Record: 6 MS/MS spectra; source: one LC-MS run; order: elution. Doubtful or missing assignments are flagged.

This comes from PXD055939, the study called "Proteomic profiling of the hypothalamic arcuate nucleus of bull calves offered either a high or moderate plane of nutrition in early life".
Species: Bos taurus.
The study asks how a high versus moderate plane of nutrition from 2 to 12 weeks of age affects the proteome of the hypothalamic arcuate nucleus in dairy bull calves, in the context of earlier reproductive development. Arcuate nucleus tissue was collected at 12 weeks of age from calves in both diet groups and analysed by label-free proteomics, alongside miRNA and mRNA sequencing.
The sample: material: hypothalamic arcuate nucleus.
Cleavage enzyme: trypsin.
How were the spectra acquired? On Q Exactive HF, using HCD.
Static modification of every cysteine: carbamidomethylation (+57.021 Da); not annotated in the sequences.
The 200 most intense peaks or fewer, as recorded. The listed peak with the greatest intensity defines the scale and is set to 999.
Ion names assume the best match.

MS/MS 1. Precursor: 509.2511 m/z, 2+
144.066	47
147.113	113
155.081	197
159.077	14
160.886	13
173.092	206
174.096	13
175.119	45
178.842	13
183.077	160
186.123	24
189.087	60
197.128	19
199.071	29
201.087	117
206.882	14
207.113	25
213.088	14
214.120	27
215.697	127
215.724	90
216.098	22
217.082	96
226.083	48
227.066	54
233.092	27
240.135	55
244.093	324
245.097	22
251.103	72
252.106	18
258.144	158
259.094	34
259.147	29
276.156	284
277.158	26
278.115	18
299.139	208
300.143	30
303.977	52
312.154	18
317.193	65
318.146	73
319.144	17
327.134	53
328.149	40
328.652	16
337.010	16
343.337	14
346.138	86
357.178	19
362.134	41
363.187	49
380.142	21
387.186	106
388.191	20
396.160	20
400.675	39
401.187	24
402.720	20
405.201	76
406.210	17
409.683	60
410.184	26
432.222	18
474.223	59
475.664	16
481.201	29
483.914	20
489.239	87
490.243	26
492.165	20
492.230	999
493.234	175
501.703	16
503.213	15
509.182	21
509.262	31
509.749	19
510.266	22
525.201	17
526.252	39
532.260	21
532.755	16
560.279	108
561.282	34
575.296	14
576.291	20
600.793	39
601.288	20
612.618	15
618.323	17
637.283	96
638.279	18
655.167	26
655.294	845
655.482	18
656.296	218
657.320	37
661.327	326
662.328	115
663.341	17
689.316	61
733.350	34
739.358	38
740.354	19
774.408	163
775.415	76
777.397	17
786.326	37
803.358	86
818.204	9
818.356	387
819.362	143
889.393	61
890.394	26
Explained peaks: no assignments
Peptide call: unassigned

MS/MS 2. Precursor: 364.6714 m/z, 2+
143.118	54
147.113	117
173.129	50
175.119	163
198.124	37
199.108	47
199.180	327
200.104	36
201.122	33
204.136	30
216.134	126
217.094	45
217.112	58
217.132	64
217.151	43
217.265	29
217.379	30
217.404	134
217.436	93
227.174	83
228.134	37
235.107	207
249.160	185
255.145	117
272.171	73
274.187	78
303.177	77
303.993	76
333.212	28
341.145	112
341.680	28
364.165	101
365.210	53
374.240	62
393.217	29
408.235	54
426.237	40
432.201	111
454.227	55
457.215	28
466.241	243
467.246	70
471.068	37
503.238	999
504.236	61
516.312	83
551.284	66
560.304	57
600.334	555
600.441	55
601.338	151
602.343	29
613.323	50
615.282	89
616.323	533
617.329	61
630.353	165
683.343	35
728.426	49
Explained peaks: no assignments
Peptide call: no peptide assigned

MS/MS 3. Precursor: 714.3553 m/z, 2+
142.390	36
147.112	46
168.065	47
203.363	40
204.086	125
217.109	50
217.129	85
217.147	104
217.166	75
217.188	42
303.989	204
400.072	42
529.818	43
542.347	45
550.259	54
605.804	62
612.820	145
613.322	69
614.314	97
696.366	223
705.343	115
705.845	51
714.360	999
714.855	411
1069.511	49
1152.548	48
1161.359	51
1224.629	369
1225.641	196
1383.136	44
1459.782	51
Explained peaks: no assignments
Peptide call: none found

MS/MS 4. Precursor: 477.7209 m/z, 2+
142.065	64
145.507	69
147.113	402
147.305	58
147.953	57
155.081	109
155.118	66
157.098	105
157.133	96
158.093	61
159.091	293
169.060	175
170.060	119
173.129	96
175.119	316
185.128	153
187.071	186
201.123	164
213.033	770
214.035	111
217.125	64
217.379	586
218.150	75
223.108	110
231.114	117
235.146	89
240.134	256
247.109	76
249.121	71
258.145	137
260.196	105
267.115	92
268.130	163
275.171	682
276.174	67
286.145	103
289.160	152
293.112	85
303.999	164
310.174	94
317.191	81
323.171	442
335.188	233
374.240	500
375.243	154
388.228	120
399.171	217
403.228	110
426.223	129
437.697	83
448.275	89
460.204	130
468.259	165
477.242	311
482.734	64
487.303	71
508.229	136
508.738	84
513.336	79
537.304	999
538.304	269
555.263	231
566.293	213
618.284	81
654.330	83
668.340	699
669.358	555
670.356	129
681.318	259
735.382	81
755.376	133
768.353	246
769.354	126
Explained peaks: 175.119 = y_1 +R; 403.228 = y_3 +VE; 566.293 = y_4 +Y; 681.318 = y_5 +D; 768.353 = y_6 +S; 158.093 = y_1-NH3; 159.091 = immonium W; 769.354 = y_6 isotope
Peptide call: WSDYVER
Confidence: probable, 90%

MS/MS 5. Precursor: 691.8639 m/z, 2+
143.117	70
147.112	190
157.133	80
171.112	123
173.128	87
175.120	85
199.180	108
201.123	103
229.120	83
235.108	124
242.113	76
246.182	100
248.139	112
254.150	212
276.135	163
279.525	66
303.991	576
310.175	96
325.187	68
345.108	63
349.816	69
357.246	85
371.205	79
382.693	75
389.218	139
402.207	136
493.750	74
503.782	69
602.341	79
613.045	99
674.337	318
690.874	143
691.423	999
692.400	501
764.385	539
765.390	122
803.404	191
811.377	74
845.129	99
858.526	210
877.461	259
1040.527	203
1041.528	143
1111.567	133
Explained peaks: 147.112 = y_1 +K; 246.182 = y_2 +V; 764.385 = y_6; 382.693 = y_6^2+; 877.461 = y_7 +L; 1040.527 = y_8 +Y; 1111.567 = y_9 +A; 254.150 = b_3-H2O; 325.187 = b_4-H2O; 765.390 = y_6 isotope; 1041.528 = y_8 isotope
Peptide call: GTLAYLPEEYVK
Confidence: probable, 95%

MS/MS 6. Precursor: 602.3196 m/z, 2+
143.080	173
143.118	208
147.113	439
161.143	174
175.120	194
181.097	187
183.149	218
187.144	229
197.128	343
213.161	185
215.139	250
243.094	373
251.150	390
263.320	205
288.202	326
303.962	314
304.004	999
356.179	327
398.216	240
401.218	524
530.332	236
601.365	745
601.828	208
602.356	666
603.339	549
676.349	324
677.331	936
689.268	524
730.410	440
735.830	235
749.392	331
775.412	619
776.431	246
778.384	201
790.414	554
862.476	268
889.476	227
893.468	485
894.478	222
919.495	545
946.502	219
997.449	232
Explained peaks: no assignments
Peptide call: no peptide assigned